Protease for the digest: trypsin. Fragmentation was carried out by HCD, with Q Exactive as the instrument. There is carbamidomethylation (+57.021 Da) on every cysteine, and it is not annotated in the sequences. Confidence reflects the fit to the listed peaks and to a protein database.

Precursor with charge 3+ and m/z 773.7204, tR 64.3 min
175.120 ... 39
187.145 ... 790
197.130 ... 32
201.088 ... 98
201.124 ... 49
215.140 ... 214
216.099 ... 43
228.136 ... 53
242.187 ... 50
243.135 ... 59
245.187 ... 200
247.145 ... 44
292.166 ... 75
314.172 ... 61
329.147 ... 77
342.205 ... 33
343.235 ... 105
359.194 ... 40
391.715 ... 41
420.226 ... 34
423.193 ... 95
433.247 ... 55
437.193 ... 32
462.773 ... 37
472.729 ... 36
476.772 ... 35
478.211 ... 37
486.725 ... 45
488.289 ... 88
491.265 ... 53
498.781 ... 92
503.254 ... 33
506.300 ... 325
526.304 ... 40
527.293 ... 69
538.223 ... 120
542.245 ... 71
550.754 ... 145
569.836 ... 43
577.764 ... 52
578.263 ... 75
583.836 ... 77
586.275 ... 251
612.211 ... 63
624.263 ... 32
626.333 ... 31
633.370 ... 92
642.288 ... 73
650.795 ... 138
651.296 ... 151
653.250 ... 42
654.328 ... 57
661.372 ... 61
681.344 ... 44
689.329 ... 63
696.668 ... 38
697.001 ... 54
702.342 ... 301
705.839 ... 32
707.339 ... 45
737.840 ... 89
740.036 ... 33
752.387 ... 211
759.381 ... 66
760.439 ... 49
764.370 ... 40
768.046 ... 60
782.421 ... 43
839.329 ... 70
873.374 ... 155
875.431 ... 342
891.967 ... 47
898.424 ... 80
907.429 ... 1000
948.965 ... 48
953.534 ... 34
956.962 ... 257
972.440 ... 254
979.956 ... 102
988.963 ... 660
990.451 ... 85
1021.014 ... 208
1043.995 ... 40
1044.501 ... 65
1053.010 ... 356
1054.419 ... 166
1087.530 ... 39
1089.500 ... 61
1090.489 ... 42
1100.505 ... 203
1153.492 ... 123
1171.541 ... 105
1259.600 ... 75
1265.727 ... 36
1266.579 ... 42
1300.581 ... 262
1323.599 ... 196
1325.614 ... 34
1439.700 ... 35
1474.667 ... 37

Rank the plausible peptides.
1. TLKYPIEHGIITNWDDM(ox)EK - near certain, 99%

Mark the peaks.
  187.145 a2
  197.130 b2-18
  215.140 b2
  216.099 internal-TN
  242.187 internal-LK
  243.135 internal-IE
  292.166 internal-KY
  343.235 b3
  359.194 y3-64
  423.193 y3
  488.289 b4-18
  503.254 internal-YPIE
  506.300 b4
  538.223 y4
  633.370 b11^2
  653.250 y5
  702.342 y17^3
  705.839 y12-64^2
  737.840 y12^2
  740.036 y18^3
  752.387 parent-64^3
  768.046 parent-17^3
  839.329 y6
  875.431 y15-64^2
  898.424 y15-18^2
  907.429 y15^2
  956.962 y16-64^2
  979.956 y16-18^2
  988.963 y16^2
  1021.014 y17-64^2
  1043.995 y17-18^2
  1044.501 y17-17^2
  1053.010 y17^2
  1054.419 y8
  1265.727 b11
  1474.667 y12